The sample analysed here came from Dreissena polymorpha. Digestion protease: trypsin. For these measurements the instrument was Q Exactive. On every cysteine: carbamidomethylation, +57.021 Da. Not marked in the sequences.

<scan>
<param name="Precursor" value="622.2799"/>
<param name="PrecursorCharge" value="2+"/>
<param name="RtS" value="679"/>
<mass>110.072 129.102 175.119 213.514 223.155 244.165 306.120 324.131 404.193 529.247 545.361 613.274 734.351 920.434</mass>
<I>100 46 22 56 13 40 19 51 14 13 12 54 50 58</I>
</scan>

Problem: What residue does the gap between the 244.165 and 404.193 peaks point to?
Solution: They sit 160.028 apart, and that matches cysteine (C) with carbamidomethylation (residue mass 160.031).

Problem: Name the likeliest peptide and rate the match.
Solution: EGHWSKDCPK (secure, 99%)

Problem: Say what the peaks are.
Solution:
imm H	110.072
y(7)	920.434
prec-H2O(2+)	613.274
b(3)	324.131
y(6)	734.351
y(1)-H2O	129.102
y(2)	244.165
b(3)-H2O	306.120
y(3)	404.193
y(8)(2+)	529.247

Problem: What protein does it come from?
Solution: Uncharacterized protein (DPMN_101644, A0A9D4LI39), residues 114 to 123.